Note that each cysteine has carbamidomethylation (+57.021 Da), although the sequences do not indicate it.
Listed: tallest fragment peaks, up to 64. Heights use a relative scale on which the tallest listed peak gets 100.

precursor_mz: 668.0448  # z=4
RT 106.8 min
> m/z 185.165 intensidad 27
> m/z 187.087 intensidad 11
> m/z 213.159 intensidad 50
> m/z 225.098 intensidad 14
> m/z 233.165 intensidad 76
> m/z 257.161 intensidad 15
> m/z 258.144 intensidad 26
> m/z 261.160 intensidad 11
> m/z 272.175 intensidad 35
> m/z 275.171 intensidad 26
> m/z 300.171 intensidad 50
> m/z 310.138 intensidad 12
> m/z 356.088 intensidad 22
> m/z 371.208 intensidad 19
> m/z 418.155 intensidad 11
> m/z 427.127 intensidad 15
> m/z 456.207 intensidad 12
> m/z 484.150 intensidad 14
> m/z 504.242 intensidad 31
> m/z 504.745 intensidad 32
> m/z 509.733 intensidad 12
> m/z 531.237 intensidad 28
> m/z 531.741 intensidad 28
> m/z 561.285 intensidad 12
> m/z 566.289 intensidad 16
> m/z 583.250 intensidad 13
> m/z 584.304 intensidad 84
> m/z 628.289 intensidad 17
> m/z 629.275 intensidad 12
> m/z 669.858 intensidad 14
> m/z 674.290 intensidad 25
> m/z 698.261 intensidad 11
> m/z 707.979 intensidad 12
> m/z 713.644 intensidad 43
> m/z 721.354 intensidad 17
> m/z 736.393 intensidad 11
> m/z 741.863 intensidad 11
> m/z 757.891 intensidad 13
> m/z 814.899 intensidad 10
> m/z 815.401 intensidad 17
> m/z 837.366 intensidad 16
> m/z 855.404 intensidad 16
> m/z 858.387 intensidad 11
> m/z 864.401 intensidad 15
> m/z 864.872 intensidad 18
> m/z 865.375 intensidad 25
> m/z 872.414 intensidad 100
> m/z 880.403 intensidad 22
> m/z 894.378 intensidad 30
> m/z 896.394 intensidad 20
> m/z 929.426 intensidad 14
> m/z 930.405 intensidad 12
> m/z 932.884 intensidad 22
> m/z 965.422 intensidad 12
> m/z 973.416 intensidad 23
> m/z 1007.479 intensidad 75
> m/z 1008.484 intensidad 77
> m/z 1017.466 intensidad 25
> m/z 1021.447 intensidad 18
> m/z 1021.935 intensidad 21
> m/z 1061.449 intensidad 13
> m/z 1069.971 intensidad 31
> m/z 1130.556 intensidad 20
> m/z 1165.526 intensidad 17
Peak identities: 275.171 is y2, 584.304 is y5, 721.354 is y6, 509.733 is y8++, 1165.526 is y9, 864.872 is y14++, 1021.447 is y17++, 1069.971 is y18++, 713.644 is y18+++, 300.171 is b2, 371.208 is b3, 531.237 is b4, 628.289 is b5, 257.161 is y2-H2O, 258.144 is y2-NH3, 187.087 is y3-NH3++, 566.289 is y5-H2O, 1061.449 is y18-NH3++, 272.175 is a2, 310.138 is internal-PPD, 418.155 is internal-WAC, 561.285 is internal-YIFH, 865.375 is y14++ M+1
Call: IWACPPSEGDDYIFHCHPPDQK 90%
Modified residues: only the fixed ones | Chemical formula: C119H165N31O36S2 | Share of listed intensity explained: 35% | Precursor neutral mass: 2668.150 Da | Residues the ladder does not order: I1-W2, P6-E8, G9-I13, H15-C16, P18-D20, Q21-K22

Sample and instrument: The sample was taken from Homo sapiens. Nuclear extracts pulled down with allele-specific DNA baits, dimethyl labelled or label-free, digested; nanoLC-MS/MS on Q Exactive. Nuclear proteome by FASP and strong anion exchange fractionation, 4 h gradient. Sample details: strain: LoVo. Ion dissociation was performed by HCD.